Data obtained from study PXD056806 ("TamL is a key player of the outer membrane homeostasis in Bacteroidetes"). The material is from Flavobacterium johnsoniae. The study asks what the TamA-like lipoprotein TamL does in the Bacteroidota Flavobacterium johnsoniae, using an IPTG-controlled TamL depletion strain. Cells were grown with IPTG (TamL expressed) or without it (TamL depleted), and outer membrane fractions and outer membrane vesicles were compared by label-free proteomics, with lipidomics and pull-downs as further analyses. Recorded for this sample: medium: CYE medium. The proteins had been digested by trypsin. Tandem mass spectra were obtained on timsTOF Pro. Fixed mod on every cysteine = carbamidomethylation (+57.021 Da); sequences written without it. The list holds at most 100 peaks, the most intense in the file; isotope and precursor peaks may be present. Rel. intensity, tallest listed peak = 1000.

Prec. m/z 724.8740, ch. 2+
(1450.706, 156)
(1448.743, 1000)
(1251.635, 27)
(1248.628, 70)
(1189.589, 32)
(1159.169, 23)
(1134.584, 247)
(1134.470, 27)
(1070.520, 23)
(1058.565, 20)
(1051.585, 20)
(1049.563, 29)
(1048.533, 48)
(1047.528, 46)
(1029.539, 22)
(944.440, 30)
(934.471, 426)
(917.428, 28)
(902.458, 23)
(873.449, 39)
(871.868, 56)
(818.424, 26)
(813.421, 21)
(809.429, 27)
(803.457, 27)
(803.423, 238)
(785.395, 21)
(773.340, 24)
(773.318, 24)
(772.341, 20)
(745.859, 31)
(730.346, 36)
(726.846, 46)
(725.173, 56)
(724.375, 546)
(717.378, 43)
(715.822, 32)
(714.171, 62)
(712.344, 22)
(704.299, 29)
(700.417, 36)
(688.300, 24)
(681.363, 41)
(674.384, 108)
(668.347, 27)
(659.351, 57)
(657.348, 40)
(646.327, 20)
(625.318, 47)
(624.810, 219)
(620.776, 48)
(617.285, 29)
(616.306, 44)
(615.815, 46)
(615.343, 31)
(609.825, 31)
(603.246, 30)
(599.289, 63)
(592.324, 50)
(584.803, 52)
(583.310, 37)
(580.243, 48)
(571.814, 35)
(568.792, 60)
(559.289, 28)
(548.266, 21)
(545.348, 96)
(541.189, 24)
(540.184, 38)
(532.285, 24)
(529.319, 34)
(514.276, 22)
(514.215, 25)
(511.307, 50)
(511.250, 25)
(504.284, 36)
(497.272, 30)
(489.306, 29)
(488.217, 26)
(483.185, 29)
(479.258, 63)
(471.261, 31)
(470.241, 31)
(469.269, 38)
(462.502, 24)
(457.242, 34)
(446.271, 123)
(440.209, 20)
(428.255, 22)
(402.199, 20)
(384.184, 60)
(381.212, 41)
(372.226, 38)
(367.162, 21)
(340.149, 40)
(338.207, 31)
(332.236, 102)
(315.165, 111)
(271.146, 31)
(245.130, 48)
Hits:
#1 SLNSLMEEVNGKK (99%)
Mods: none | Chemical formula: C60H105N17O22S | Monoisotopic mass: 1447.7341 Da | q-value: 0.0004 | Taxon: Flavobacterium johnsoniae | Precursor neutral mass: 1447.733 Da
Assignments:
prec+	1448.743
y8+	934.471
y10+	1134.584
y7+	803.423
y11++	624.810
y4+	446.271
b3+	315.165
y6+	674.384
y3+	332.236
y5+	545.348
y11+	1248.628
b4-H2O+	384.184
y11++ isotope	625.318
y11-H2O++	615.815
y11-NH3++	616.306
y12++	681.363
y6-NH3+	657.348
b5-H2O+	497.272
y10-NH3++	559.289
y8-NH3+	917.428
int. LNSL	428.255
y9-H2O+	1029.539
b4+	402.199
b6+	646.327